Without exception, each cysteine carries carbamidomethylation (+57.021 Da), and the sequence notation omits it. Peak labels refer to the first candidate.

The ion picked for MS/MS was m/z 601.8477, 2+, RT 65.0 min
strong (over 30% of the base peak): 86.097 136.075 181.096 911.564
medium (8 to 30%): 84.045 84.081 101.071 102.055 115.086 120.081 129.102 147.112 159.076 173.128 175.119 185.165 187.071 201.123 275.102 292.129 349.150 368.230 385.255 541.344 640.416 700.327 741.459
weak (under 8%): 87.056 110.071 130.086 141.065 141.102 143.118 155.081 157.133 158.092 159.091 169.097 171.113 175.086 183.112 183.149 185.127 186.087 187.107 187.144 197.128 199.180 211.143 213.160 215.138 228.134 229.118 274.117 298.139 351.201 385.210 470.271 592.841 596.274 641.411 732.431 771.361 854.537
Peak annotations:
y1 +R	175.119
y3 +PL	385.255
y5 +GV	541.344
y6 +V	640.416
y7 +T	741.459
y8 +L	854.537
y9 +G	911.564
b2 +YQ	292.129
b3 +G	349.150
y1-NH3	158.092
y3-NH3	368.230
b2-H2O	274.117
b2-NH3	275.102
precursor-H2O²⁺	592.841
internal GL-CO	143.118
internal GL	171.113
internal TV-CO	173.128
internal TV-H2O	183.112
internal PL-CO	183.149
internal QG	186.087
internal LT-CO	187.144
internal VP	197.128
internal TV	201.123
internal PL	211.143
internal LT	215.138
immonium Q-NH3	84.045
immonium L/I	86.097
immonium Q	101.071
immonium Y	136.075
Proposed sequence: YQGLTVGVPLR
Estimated probability: 99%
Alternative assignments: none
Mods: none
Chemical formula: C55H91N15O15
Precursor error: -0.9 ppm
Explained intensity: 63%
Backbone bonds with an ion: 7 of 10
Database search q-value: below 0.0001
Source protein: Uncharacterized protein (PANT1444_LOCUS16437, A0A7S0F3D2)
Protein positions: 448-458
Organism: Phaeocystis antarctica
Measured neutral mass: 1201.681 Da
Stretches of unproven order: Y1-Q2, G7-V8, P9-L10

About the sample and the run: The sample was obtained from Phaeocystis antarctica. Tryptic digests of culture proteins; trap and C18 reverse-phase nano-LC (140 min gradient) on a Q Exactive Orbitrap, data-dependent top-10 MS2, label-free. Peptides were generated by digestion with trypsin. The experiment used Q Exactive as its mass spectrometer.